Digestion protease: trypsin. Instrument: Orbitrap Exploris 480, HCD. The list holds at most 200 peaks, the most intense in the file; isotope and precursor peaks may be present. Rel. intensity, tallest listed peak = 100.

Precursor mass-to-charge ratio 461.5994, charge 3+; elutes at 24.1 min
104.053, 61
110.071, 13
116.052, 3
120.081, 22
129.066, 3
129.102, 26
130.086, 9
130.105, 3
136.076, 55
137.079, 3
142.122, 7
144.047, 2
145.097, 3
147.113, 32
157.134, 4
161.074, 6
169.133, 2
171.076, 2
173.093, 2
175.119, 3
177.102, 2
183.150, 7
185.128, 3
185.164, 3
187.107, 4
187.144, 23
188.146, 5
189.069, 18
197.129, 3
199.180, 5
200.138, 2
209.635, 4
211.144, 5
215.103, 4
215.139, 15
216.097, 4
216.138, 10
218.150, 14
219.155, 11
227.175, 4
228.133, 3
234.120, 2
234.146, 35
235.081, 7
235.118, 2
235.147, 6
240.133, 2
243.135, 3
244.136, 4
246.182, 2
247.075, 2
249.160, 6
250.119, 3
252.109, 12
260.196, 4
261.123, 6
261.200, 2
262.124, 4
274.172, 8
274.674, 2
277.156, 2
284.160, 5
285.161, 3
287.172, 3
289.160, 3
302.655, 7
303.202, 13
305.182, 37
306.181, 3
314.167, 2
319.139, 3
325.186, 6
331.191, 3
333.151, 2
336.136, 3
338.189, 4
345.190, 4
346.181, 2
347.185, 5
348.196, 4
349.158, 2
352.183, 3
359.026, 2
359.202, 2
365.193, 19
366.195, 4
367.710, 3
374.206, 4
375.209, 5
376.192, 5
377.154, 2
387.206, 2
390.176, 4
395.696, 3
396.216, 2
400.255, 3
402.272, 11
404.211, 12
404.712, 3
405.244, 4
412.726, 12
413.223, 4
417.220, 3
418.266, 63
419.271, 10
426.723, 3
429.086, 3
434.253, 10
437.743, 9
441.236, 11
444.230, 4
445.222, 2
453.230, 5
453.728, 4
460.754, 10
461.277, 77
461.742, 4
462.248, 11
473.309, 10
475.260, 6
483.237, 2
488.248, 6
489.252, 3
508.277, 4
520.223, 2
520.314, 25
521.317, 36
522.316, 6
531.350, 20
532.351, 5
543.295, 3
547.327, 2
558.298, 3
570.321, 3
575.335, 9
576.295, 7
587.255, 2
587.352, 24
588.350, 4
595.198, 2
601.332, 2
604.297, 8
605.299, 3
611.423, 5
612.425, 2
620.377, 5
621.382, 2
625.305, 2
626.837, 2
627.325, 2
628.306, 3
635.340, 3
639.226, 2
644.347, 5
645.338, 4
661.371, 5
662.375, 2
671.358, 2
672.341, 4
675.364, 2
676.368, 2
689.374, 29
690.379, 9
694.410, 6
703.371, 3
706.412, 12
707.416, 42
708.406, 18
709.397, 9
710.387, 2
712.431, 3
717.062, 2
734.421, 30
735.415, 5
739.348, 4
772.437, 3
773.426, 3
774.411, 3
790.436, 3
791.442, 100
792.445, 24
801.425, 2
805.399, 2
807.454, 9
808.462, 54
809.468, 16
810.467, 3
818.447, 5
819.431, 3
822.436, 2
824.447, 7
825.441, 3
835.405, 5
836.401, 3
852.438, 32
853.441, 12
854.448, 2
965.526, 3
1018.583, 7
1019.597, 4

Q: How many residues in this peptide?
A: It has 12 residues.

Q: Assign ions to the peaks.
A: 110.07: H immonium, 129.10: y1-18, 130.09: y1-17, 130.11: y1-18 iso1, 136.08: Y immonium, 137.08: Y immonium iso1, 147.11: y1, 157.13: IA-28 internal, 183.15: PI-28 internal, 185.13: IA internal, 199.18: II-28 internal, 200.14: a2, 209.64: y4^2, 211.14: PI internal, 216.14: y2-18, 227.18: II internal, 228.13: b2, 234.15: y2, 235.12: HP internal, 235.15: y2 iso1, 249.16: YI-28 internal, 252.11: NH internal, 277.16: YI internal, 287.17: y3-18, 305.18: y3, 325.19: PIN internal, 345.19: b6^2, 347.19: b3-18, 365.19: b3, 366.20: b3 iso1, 396.22: y7-17^2, 400.26: y4-18, 418.27: y4, 419.27: y4 iso1, 426.72: b7^2, 444.23: b4-18, 445.22: b4-17, 461.28: YIIA internal, 462.25: NHPI internal, 488.25: PINY internal, 489.25: PINY internal iso1, 531.35: y5, 532.35: y5 iso1, 558.30: b5-17, 575.34: b5, 601.33: PINYI internal, 626.84: y11-17^2, 671.36: b6-18, 672.34: b6-17, 689.37: b6, 690.38: b6 iso1, 694.41: y6, 790.44: y7-18, 791.44: y7-17, 792.45: y7-17 iso1, 808.46: y7, 809.47: y7 iso1, 810.47: y7 iso2, 824.45: a7, 835.41: b7-17, 852.44: b7, 853.44: b7 iso1, 854.45: b7 iso2, 965.53: b8, 1018.58: y9

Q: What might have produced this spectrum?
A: INHPINYIIASK, probability 99%